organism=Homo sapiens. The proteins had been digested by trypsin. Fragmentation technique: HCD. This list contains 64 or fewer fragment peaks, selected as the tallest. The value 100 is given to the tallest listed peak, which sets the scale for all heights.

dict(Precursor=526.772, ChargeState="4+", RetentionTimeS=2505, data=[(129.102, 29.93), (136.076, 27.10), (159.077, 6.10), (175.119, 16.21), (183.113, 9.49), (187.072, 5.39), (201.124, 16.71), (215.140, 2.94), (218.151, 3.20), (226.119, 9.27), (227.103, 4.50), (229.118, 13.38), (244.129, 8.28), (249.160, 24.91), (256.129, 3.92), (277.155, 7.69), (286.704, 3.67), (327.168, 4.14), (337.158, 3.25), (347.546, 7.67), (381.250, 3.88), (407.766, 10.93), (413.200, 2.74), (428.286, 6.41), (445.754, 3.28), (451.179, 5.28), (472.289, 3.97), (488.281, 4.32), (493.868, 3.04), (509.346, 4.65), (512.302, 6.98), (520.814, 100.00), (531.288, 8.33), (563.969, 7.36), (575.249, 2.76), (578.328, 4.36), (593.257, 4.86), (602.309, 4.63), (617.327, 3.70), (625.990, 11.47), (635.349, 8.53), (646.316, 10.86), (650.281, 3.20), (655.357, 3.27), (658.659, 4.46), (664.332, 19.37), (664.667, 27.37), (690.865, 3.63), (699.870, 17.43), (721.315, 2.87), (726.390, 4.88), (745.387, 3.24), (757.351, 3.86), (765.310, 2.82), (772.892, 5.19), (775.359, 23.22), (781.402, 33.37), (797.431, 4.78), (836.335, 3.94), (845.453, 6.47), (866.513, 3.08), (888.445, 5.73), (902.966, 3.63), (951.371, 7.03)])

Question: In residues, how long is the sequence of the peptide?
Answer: The peptide has 17 residues.

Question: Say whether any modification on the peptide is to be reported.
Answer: Modifications to report: none.

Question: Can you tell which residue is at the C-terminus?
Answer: Arginine (R)

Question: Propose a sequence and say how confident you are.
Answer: {"LDADKYENDPELEKIRR": "99%"}

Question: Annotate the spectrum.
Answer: [(136.076, "immonium Y"), (159.077, "internal DA-CO"), (175.119, "y1"), (187.072, "internal DA"), (201.124, "a2"), (227.103, "internal PE"), (229.118, "b2"), (244.129, "internal DK"), (286.704, "y4^2"), (347.546, "y8^3"), (407.766, "y6^2"), (472.289, "y7^2"), (512.302, "y8-NH3^2"), (520.814, "y8^2"), (563.969, "y13^3"), (578.328, "y9^2"), (602.309, "y14^3"), (625.990, "y15^3"), (635.349, "y10^2"), (664.332, "y16^3"), (664.667, "y16^3 iso1"), (690.865, "y11-H2O^2"), (699.870, "y11^2"), (772.892, "y12-NH3^2"), (781.402, "y12^2"), (845.453, "y13^2"), (902.966, "y14^2")]

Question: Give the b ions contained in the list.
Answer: b2.

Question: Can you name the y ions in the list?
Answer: y1, y4, y6, y7, y8, y9, y10, y11, y12, y13, y14, y15 and y16.